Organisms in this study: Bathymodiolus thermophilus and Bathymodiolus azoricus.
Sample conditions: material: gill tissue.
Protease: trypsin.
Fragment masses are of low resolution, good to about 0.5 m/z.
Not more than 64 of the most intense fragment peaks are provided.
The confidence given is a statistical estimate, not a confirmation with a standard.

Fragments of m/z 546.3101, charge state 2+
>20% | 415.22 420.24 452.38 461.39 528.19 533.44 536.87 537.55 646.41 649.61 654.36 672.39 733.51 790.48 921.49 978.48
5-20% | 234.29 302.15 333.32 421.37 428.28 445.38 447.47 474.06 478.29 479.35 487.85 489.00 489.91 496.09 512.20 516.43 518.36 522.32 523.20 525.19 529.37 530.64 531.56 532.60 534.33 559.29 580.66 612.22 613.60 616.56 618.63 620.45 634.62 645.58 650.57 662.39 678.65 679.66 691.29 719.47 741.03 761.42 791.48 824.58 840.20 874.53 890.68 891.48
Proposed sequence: LGMGSLLSVSK 99%
Error: +0.0 ppm | Intensity explained: 46% | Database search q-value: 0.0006 | Observed mass: 1090.606 Da | Order not fixed by the main ion series: S10-K11
Interpreted peaks:
- 234.29: y2
- 302.15: b3
- 333.32: y3
- 420.24: y4
- 421.37: y4 iso1
- 428.28: b5-H2O
- 461.39: y9++
- 533.44: y5
- 537.55: precursor-H2O++
- 559.29: b6
- 646.41: y6
- 654.36: b7-H2O
- 672.39: b7
- 733.51: y7
- 790.48: y8
- 791.48: y8 iso1
- 921.49: y9
- 978.48: y10